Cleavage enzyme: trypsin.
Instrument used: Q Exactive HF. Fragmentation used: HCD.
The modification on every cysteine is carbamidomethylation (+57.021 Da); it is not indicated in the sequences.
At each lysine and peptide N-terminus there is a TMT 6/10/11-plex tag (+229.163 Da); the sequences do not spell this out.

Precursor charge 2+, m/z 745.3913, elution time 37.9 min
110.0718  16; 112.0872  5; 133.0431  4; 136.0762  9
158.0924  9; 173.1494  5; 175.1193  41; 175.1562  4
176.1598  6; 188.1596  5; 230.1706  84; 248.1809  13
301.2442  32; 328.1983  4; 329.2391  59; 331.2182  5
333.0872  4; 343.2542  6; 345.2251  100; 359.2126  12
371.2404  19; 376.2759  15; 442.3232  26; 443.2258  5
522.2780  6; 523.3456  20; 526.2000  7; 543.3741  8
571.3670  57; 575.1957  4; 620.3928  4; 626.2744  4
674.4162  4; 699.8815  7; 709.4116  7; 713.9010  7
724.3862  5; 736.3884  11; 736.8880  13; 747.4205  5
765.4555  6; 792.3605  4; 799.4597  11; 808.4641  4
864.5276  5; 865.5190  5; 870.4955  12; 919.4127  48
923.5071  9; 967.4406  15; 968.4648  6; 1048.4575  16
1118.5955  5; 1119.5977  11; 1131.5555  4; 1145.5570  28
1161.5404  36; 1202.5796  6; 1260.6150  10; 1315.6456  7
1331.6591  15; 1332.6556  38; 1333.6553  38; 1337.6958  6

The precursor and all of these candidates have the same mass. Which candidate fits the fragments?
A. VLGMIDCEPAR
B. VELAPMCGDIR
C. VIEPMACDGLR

VIEPMACDGLR, labeled C.

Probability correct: 0.99
Peak labels: 112.0872 (imm R-NH3); 133.0431 (imm C(cam)); 158.0924 (y1-NH3); 175.1193 (y1); 230.1706 (cleaved tag); 301.2442 (a1); 328.1983 (y3-NH3); 329.2391 (b1); 333.0872 (int(CDG)); 345.2251 (y3); 442.3232 (b2); 443.2258 (y4-NH3); 543.3741 (a3); 571.3670 (b3); 575.1957 (int(PMACD)); 736.3884 (precursor-H2O++); 736.8880 (precursor-H2O++ isotope); 799.4597 (b5); 870.4955 (b6); 919.4127 (y8); 1048.4575 (y9); 1145.5570 (b8); 1161.5404 (y10); 1202.5796 (b9)